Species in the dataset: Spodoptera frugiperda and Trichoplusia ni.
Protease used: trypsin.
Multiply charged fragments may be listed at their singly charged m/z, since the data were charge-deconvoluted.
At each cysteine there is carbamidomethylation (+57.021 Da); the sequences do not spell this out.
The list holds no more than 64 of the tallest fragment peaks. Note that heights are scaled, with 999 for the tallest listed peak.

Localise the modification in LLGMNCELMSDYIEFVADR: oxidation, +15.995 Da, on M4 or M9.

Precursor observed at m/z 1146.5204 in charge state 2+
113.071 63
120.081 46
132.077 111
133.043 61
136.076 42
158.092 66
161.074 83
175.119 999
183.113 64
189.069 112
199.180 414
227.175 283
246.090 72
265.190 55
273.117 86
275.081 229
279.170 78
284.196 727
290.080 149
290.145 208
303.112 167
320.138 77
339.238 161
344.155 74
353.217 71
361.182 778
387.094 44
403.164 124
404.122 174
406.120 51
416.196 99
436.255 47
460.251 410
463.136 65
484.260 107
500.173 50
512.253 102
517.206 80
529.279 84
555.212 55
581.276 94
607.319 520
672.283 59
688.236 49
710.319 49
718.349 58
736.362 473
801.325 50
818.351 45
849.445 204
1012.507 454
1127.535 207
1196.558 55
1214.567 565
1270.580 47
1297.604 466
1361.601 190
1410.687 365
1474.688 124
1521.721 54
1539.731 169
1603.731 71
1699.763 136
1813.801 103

Agreement with b5 at 529.279, y11 at 1361.601 and y12 at 1474.688 is found for M9 but not for M4. Site assignment: M9 (LLGMNCELM[+15.9949]SDYIEFVADR).

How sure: 99%
Fragment ions: 175.119 y1 | 290.145 y2 | 361.182 y3 | 460.251 y4 | 607.319 y5 | 736.362 y6 | 849.445 y7 | 1012.507 y8 | 1127.535 y9 | 1214.567 y10 | 1361.601 y11 | 1474.688 y12 | 1603.731 y13 | 227.175 b2 | 284.196 b3 | 529.279 b5 | 818.351 b7 | 158.092 y1-NH3 | 273.117 y2-NH3 | 344.155 y3-NH3 | 718.349 y6-H2O | 1196.558 y10-H2O | 1297.604 y11-CH4SO | 1410.687 y12-CH4SO | 1539.731 y13-CH4SO | 1699.763 y14-CH4SO | 1813.801 y15-CH4SO | 512.253 b5-NH3 | 672.283 b6-NH3 | 801.325 b7-NH3 | 199.180 a2 | 161.074 int GM-CO | 189.069 int GM | 246.090 int MN | 275.081 int NC | 290.080 int CE | 303.112 int GMN | 403.164 int CEL | 404.122 int NCE | 406.120 int MNC | 416.196 int LGMN | 517.206 int NCEL | 120.081 Imm-F | 133.043 Imm-C(cam) | 136.076 Imm-Y